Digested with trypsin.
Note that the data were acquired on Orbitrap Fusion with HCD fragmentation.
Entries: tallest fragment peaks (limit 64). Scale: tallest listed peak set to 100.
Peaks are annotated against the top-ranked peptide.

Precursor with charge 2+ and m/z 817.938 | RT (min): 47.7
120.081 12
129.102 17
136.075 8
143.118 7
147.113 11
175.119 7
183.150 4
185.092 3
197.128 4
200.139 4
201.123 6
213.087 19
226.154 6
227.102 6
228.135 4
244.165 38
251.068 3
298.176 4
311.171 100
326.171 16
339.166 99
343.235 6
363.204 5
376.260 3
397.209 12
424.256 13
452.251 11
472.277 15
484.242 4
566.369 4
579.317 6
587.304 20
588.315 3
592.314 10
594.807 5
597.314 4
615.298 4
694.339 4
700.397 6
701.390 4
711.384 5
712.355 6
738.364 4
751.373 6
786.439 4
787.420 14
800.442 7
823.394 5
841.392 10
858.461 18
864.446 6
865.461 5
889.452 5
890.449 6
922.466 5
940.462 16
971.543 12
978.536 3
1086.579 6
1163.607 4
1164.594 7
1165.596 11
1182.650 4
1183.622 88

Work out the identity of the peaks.
147.113 [y1 +K]; 244.165 [y2 +P]; 343.235 [y3 +V]; 472.277 [y4 +E]; 587.304 [y5 +D]; 787.420 [y7 +SL]; 858.461 [y8 +A]; 971.543 [y9 +I]; 1086.579 [y10 +D]; 1183.622 [y11 +P]; 592.314 [y11^2+]; 339.166 [b4]; 452.251 [b5 +I]; 129.102 [y1-H2O]; 226.154 [y2-H2O]; 311.171 [a4]; 424.256 [a5]; 185.092 [internal PD-CO]; 197.128 [internal VP]; 201.123 [internal SL]; 213.087 [internal PD]; 228.135 [internal GAV]; 326.171 [internal IPD]; 397.209 [internal PDIA]; 484.242 [internal PDIAS]

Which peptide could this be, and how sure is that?
[Gln->pyro-Glu]-QGAVIPDIASLDEVPK, probability 99%

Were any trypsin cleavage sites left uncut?
No, none.

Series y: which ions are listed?
y1, y2, y3, y4, y5, y7, y8, y9, y10 and y11.